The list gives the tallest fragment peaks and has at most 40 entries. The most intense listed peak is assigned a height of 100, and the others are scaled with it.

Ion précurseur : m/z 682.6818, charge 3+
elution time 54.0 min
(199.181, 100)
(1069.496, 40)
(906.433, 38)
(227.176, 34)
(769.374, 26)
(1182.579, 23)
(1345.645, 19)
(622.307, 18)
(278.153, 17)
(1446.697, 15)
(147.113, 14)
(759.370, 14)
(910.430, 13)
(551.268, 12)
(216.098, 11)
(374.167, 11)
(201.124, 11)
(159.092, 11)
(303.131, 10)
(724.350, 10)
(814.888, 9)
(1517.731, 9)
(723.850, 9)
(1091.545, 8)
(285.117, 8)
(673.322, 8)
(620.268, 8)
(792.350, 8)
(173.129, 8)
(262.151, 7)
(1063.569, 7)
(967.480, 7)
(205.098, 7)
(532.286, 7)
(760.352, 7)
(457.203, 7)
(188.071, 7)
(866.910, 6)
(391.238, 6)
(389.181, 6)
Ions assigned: 147.113 y1 +K, 278.153 y2 +M, 391.238 y3 +L, 551.268 y4 +C[Carbamidomethyl], 622.307 y5 +A, 769.374 y6 +F, 906.433 y7 +H, 1069.496 y8 +Y, 1182.579 y9 +L, 1345.645 y10 +Y, 673.322 y10++, 1446.697 y11 +T, 723.850 y11++, 1517.731 y12 +A, 759.370 y12++, 866.910 y14++ +SQ, 910.430 y15++ +S, 227.176 b2 +LL, 814.888 y13-NH3++, 199.181 a2, 173.129 LS-CO internal, 201.124 LS internal, 216.098 SQ internal, 303.131 SSQ internal, 374.167 SSQA internal, 724.350 y11++ M+1
Peptide call: LLSSQATYLYHFAC[Carbamidomethyl]LMK [0.99]
Molecular formula: C94H144N22O25S2; Calculated monoisotopic mass: 2045.0114 Da; Mass error: +5.9 ppm; Matched intensity: 82%; Cleavages seen: 14 of 16; Residues whose order the peaks leave open: S4-Q5

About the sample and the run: The proteins were cleaved with trypsin. The experiment used Q Exactive as its mass spectrometer.